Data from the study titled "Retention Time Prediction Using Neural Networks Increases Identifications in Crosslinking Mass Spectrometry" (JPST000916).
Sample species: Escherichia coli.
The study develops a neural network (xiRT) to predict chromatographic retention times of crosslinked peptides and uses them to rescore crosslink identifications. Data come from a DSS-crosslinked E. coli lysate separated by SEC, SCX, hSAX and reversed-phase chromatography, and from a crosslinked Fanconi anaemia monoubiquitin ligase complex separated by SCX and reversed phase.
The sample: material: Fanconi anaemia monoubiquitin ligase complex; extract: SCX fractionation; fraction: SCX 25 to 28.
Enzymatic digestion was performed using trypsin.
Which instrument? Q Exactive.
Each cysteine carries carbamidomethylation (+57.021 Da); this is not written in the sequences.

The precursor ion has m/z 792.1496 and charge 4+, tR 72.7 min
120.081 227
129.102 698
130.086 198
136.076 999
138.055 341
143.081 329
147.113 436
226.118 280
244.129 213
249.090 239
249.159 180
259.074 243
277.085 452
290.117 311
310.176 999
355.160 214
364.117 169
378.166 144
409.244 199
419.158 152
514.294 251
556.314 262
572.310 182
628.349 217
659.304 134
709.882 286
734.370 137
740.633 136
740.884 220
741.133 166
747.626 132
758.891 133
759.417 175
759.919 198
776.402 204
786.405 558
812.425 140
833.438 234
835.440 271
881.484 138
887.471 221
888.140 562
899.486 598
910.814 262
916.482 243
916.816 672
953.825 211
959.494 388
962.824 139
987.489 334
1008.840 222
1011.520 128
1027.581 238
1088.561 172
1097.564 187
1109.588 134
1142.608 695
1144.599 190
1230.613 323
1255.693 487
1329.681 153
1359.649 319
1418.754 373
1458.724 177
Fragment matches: 120.081 = imm. F | 129.102 = y1-H2O | 130.086 = y1-NH3 | 136.076 = imm. Y | 143.081 = b2 | 147.113 = y1 | 226.118 = b3-CH4SO | 244.129 = int DK | 249.090 = int M(ox)E-CO | 259.074 = int M(ox)E-H2O | 277.085 = int M(ox)E | 290.117 = b3 | 310.176 = y2 | 355.160 = b4-CH4SO | 364.117 = int M(ox)ES | 378.166 = int DVY | 409.244 = y3 | 419.158 = b4 | 514.294 = y8++ | 556.314 = y4 | 628.349 = y10++ | 659.304 = int PIADFD | 709.882 = y11++ | 759.417 = y12++ | 759.919 = y12++ M+1 | 786.405 = y6 | 835.440 = y21+++ | 881.484 = y7-H2O | 887.471 = y23+++ | 899.486 = y7 | 916.482 = y24+++ | 916.816 = y24+++ M+1 | 959.494 = y25+++ | 1027.581 = y8 | 1088.561 = y18++ | 1142.608 = y9 | 1255.693 = y10 | 1418.754 = y11
Possible peptides:
  AAM(ox)ESGVATRPIADFDVYIDKLTEFVYK | 99%
Modified residues: oxidation on M3 | Calculated monoisotopic mass: 3164.5740 Da | Share of listed intensity explained: 70% | Backbone bonds with an ion: 17 of 27 | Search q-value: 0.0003 | Order not fixed by the main ion series: G6-V7, A8-R10, P11-D16, T23-E24